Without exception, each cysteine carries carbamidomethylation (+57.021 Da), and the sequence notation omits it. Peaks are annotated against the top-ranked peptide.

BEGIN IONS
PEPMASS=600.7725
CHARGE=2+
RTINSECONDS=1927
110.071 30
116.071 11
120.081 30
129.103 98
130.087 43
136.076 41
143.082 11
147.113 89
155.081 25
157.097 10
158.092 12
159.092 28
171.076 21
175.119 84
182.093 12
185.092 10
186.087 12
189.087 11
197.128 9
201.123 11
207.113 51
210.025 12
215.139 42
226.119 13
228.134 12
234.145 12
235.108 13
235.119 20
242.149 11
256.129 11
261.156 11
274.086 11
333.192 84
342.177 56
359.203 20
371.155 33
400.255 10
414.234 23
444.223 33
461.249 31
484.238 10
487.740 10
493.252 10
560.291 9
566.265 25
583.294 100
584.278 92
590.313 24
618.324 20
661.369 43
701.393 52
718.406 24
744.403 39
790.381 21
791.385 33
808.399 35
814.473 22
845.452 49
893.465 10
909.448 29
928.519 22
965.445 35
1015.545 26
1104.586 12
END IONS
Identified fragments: {"129.103": "y1-H2O+", "130.087": "y1-NH3+", "147.113": "y1+", "159.092": "W immonium", "274.086": "b3-H2O+", "333.192": "y2+", "444.223": "y3-NH3+", "461.249": "y3+", "661.369": "y5+", "744.403": "y6-CH4SO+", "790.381": "y6-H2O+", "791.385": "y6-NH3+", "808.399": "y6+", "845.452": "y7-CH4SO+", "909.448": "y7+"}
Candidate sequences: {"GSM[+15.9949]TM[+15.9949]SIQWK": "confident"}
Elemental formula: C50H81N13O17S2 | Precursor mass error: -0.9 ppm | Matched intensity: 36% | Backbone bonds with an ion: 6 of 9 | Source protein: Monofunctional C1-tetrahydrofolate synthase, mitochondrial (MTHFD1L, Q6UB35) | Residues: 244-253 | Taxon: Homo sapiens | Measured neutral mass: 1199.530 Da

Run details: The peptides result from digestion with trypsin. Tandem mass spectra were obtained by HCD.